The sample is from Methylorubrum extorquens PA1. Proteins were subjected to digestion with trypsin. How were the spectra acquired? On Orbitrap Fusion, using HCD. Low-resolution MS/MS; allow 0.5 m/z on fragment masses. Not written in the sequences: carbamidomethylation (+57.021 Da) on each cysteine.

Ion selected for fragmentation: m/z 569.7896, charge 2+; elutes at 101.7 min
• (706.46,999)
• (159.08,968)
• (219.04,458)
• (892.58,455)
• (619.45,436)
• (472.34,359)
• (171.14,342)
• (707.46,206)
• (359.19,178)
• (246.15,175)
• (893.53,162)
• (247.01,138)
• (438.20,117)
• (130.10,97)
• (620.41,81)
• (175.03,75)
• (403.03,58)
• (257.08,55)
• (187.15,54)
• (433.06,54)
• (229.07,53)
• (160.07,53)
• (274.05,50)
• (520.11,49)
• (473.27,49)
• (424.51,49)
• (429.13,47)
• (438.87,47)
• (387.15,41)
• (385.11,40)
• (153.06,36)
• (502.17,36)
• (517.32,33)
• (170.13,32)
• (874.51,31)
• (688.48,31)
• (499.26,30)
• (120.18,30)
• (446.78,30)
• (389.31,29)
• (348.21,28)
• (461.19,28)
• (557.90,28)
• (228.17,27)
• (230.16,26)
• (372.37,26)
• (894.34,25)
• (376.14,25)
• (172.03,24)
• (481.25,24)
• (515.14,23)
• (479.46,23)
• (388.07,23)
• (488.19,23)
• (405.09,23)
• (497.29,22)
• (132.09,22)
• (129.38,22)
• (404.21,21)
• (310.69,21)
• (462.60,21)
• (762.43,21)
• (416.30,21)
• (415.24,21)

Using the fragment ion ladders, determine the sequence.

The precursor m/z of 569.7896 at charge 2+ translates to a neutral mass of 1137.565 Da.

y series | from C-terminus | start H2O + H+ (19.018):
y1 175.03: +156.01 = R
y2 246.15: +71.12 = A
y3 359.19: +113.04 = L/I
y4 472.34: +113.15 = L/I
y5 619.45: +147.11 = F
y6 706.46: +87.01 = S
y7 892.58: +186.12 = W
Taking the last y ion from MH+ leaves 245.99 = perhaps D + M, or F + V, or M(+15.99) + V (order unknown)

b ions: N-terminus first, starting mass one proton (1.007):
b 433.06: +432.05 = an open gap
b 520.11: +87.05 = S

From these steps alone: [245.99 Da]WSFLLAR. Mass does not tell L from I, so L stands for either.

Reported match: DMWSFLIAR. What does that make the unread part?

The gap of 245.99 is DM, calculated 246.067.
The peptide's calculated mass is 1137.564 Da.

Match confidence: near certain
Interpreted peaks: 120.18: imm F, 159.08: imm W, 175.03: y1, 219.04: a2, 246.15: y2, 359.19: y3, 405.09: a3, 415.24: b3-H2O, 433.06: b3, 472.34: y4, 473.27: y4 M+1, 502.17: b4-H2O, 520.11: b4, 619.45: y5, 620.41: y5 M+1, 688.48: y6-H2O, 706.46: y6, 707.46: y6 M+1, 762.43: b6-H2O, 874.51: y7-H2O, 892.58: y7